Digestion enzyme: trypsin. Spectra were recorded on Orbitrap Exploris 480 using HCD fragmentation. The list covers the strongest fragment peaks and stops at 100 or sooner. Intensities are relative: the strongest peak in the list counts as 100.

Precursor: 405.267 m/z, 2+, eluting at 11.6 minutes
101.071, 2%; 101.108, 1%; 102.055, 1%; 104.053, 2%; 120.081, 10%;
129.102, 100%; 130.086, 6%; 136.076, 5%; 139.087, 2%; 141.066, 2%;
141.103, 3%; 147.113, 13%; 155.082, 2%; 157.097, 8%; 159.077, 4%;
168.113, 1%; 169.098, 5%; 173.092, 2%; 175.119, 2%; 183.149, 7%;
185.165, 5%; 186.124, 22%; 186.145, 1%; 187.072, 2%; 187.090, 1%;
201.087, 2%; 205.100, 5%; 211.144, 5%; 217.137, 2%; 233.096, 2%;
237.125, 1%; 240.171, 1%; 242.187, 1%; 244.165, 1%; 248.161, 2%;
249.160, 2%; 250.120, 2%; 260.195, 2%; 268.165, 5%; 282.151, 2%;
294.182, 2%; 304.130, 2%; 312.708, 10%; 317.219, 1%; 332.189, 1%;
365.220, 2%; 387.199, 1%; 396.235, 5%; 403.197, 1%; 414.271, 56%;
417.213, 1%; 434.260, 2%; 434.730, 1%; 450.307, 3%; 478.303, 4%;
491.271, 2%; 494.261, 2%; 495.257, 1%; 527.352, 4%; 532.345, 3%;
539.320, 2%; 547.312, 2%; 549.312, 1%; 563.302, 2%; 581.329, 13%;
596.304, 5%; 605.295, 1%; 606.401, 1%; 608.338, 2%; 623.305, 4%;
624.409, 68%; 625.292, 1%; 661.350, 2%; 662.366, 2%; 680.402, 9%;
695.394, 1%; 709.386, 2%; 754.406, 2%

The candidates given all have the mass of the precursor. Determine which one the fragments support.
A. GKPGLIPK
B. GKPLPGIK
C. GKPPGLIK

Choice B (GKPLPGIK). For the b and y ions, the match counts are 6 for A, 8 for B and 6 for C.

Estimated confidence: almost certain, 99%
Matched peaks:
ion	m/z
immonium K	101.108
y(1)-H2O	129.102
y(1)-NH3	130.086
y(1)	147.113
int(PG)	155.082
b(2)-H2O	168.113
b(2)-NH3	169.098
int(PL-CO)	183.149
b(2)	186.124
int(PL)	211.144
y(2)-H2O	242.187
y(2)	260.195
int(LPG)	268.165
y(6) 2+	312.708
y(3)	317.219
int(PLPG)	365.220
y(4)	414.271
int(PLPGI)	478.303
y(5)	527.352
y(6)	624.409